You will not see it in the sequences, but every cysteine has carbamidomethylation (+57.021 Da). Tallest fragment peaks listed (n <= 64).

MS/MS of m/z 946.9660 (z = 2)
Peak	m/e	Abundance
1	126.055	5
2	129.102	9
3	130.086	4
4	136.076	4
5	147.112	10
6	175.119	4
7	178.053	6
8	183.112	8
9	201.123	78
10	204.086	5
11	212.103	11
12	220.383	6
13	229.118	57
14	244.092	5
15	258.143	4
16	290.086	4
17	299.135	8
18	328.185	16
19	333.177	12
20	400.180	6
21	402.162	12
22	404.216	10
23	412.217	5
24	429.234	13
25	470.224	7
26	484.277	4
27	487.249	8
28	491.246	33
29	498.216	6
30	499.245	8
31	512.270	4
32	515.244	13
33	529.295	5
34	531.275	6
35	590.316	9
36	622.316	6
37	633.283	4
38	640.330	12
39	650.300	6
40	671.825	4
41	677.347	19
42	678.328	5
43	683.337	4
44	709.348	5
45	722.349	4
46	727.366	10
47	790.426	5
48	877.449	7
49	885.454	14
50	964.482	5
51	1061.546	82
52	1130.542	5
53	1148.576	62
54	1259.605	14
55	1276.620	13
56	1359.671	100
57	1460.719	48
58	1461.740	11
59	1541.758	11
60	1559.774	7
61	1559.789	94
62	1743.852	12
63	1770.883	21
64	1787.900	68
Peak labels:
ion	m/z
y(1) +K	147.11
y(3) +GE	333.18
y(4) +A	404.22
y(5) +S	491.25
y(6) +V	590.32
y(7) +S	677.35
y(8) +L	790.43
y(9) +S	877.45
y(10) +S	964.48
y(11) +P	1061.55
y(11)^2	531.28
y(12) +S	1148.58
y(13) +Q	1276.62
y(1)-H2O	129.10
y(1)-NH3	130.09
y(13)-NH3	1259.61
y(14)-H2O	1359.67
a(3)	258.14
internal DIV	328.19
internal QSPS	400.18
Top candidate: GDIVMTQSPSSLSVSAGEK - near certain, 99%
Modified residues: none; Formula: C78H133N21O31S; Intensity explained: 40%; Backbone bonds with an ion: 12 of 18; Protein match: Immunoglobulin kappa variable 8-28 (Igkv8-28, A0A0G2JE47); Position in protein: 20-38; Protein's organism: Mus musculus; Measured neutral mass: 1891.917 Da; Cleavage: one end was not made by the enzyme; Stretches of unproven order: G1-T6, G17-E18

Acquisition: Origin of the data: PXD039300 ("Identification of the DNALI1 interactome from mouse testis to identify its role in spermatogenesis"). Organism: Mus musculus. Sample conditions: material: testis; genotype: wild type; treatment: anti-DNALI1 immunoprecipitation; extract: anti-DNALI1 immunoprecipitate; method: Orbitrap Fusion HCD DDA. Enzyme used for proteolysis: trypsin. The peak lists were processed by MaxQuant, which moves fragments of known charge to their 1+ m/z.